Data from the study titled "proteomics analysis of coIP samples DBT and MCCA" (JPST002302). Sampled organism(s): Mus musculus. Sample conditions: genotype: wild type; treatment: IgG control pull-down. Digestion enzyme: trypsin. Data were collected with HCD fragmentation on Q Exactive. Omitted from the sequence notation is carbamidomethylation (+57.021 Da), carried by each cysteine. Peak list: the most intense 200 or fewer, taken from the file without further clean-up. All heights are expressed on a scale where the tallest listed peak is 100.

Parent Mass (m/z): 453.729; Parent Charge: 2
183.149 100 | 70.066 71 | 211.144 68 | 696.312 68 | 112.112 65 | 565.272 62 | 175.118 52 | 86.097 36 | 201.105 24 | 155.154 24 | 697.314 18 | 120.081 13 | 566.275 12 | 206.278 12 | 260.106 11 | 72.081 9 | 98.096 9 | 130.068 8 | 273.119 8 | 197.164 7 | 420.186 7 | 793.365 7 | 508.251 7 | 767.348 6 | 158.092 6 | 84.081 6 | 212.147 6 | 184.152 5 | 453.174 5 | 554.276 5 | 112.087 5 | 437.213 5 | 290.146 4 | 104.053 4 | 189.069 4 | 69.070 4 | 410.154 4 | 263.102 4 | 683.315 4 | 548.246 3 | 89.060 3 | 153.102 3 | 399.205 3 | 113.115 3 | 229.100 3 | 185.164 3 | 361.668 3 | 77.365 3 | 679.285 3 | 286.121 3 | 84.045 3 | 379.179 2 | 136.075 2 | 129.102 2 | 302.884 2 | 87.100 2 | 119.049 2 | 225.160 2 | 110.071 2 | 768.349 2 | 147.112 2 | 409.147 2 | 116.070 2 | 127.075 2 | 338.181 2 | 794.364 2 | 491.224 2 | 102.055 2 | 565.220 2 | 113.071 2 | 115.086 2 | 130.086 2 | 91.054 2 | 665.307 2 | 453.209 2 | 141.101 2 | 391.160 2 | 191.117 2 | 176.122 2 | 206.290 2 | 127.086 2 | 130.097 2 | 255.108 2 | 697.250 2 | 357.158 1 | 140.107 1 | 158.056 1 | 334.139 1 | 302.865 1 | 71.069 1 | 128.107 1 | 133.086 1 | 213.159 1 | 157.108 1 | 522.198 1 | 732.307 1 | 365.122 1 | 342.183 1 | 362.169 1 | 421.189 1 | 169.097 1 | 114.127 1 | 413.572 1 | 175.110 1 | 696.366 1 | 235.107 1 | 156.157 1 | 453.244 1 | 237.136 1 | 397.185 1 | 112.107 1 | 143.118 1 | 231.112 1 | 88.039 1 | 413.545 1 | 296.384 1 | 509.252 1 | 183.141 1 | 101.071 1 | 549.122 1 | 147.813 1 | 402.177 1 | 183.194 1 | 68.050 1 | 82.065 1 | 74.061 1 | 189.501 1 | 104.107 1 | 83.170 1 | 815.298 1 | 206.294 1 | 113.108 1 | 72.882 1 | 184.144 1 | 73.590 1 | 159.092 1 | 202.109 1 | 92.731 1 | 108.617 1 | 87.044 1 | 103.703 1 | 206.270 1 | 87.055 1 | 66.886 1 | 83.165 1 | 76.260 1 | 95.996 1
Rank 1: [Delta:H(2)C(2)]-IAMGAFDR
Confidence in the match: 0.85
Alternative assignments: another sequence or form (0.15)
Share of listed intensity explained: 65%
Protein match: Medium-chain specific acyl-CoA dehydrogenase, mitochondrial (Acadm, P45952)
Species: Mus musculus
Neutral mass: 905.443 Da
Order taken from the database: none
Marked peaks: 86.097 (imm. L/I), 87.100 (imm. L/I 13C), 88.039 (imm. D), 104.053 (imm. M), 112.087 (imm. R-NH3), 112.112 (a1), 113.115 (a1 13C), 120.081 (imm. F), 140.107 (b1), 157.108 (y1-H2O), 158.092 (y1-NH3), 175.118 (y1), 176.122 (y1 13C), 183.149 (a2), 184.152 (a2 13C), 189.069 (internal MG), 211.144 (b2), 212.147 (b2 13C), 235.107 (internal FD-CO), 260.106 (internal AMG), 263.102 (internal FD), 273.119 (y2-NH3), 290.146 (y2), 334.139 (internal AFD), 342.183 (b3), 391.160 (internal GAFD), 399.205 (b4), 420.186 (y3-NH3), 421.189 (y3-NH3 13C), 437.213 (y3), 491.224 (y4-NH3), 508.251 (y4), 509.252 (y4 13C), 548.246 (y5-NH3), 565.272 (y5), 566.275 (y5 13C), 679.285 (y6-NH3), 696.312 (y6), 697.314 (y6 13C), 767.348 (y7), 768.349 (y7 13C)